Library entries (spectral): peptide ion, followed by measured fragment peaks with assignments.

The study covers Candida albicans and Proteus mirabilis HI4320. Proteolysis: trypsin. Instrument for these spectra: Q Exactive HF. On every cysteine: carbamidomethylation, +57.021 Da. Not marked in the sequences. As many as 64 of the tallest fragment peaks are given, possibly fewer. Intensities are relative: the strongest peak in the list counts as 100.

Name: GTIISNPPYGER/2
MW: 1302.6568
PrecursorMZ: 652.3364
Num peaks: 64
120.081 10
129.066 5
129.102 13
130.087 12
131.081 9 a2
136.076 23 imm Y
141.066 6 b2-18
147.113 13
152.057 22
157.134 10
158.092 9 y1-17
159.077 14 b2
169.133 5
171.113 5
175.119 60 y1
183.113 8 IS-18 internal
185.165 27
199.180 8
201.089 7
201.123 44 IS internal
202.083 7 SN internal
213.160 28
215.139 9 TI internal
216.098 9
216.778 9
226.155 7
229.118 9
243.134 10
254.150 68 b3-18
267.116 13
272.160 12 b3
276.166 19
302.816 12
324.130 6
342.141 7
425.748 12
476.245 15
517.310 10
588.296 33
589.329 14
597.335 18
621.300 18 y5
658.313 9
676.376 6
700.340 8 y6-18
701.326 22 y6-17
718.352 100 y6
747.362 12
789.418 5
790.446 5
815.372 6 y7-17
827.477 6
832.393 14 y7
833.459 19
860.447 6
917.475 5
919.427 52 y8
962.495 7
974.490 6
1032.517 18 y9
1033.507 8
1075.562 16
1076.527 5
1130.663 8
Chance of being right: 0.99